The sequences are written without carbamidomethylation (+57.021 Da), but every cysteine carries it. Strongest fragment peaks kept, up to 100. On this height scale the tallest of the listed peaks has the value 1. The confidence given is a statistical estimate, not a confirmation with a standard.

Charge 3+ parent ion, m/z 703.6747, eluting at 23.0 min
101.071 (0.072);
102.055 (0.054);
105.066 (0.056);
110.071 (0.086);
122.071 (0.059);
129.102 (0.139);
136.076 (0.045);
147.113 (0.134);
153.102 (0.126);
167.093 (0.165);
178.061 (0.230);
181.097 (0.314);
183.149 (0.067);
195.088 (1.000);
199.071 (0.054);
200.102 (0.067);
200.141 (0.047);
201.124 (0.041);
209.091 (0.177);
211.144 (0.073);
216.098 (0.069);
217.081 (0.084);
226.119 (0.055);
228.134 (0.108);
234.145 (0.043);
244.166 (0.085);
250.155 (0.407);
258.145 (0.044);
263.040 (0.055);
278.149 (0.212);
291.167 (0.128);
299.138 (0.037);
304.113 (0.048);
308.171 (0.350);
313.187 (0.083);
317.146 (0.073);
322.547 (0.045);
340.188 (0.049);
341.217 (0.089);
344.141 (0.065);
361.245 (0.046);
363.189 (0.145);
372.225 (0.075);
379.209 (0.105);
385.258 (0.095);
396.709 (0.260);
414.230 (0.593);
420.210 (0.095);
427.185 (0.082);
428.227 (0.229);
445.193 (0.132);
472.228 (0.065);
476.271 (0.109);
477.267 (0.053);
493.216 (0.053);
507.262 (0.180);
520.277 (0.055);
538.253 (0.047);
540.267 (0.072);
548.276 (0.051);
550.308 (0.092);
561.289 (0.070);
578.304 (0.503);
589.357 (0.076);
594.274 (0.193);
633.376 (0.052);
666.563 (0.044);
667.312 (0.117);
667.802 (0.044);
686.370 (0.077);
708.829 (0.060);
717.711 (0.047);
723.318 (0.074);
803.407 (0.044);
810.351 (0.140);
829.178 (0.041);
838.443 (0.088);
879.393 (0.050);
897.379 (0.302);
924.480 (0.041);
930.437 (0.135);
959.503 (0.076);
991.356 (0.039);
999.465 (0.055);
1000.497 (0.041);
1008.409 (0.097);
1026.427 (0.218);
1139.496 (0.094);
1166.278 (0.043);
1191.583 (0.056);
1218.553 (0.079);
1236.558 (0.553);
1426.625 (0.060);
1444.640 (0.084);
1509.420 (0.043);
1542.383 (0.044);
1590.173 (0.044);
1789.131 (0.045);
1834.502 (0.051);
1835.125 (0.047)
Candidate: GHLAQAPTPPLESSESSEGSK
Estimated confidence: high, 99%
PTMs: none
Molecular formula: C88H141N25O35
Theoretical neutral mass: 2108.0022 Da
Intensity explained: 50%
Bonds covered: 17 of 20
Neutral mass: 2108.002 Da
Stretches of unproven order: G1-H2, P7-T8
Identified fragments:
  101.071 immonium Q
  102.055 immonium E
  110.071 immonium H
  129.102 y1-H2O
  147.113 y1
  167.093 a2
  183.149 int PL-CO
  195.088 b2
  199.071 int ES-H2O
  200.102 int AQ
  211.144 int PL
  217.081 int ES
  234.145 y2
  291.167 y3
  304.113 int ESS
  308.171 b3
  313.187 int LAQ
  340.188 int PLE
  379.209 b4
  420.210 y4
  428.227 b9-H2O++
  507.262 b5
  550.308 a6
  578.304 b6
  594.274 y6
  667.312 y13++
  708.829 y14-H2O++
  723.318 y7
  810.351 y8
  897.379 y9
  1008.409 y10-H2O
  1026.427 y10
  1139.496 y11
  1218.553 y12-H2O
  1236.558 y12

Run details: The sample: run type: standard. Fragmentation used: HCD. Sample: chemically synthesised peptides.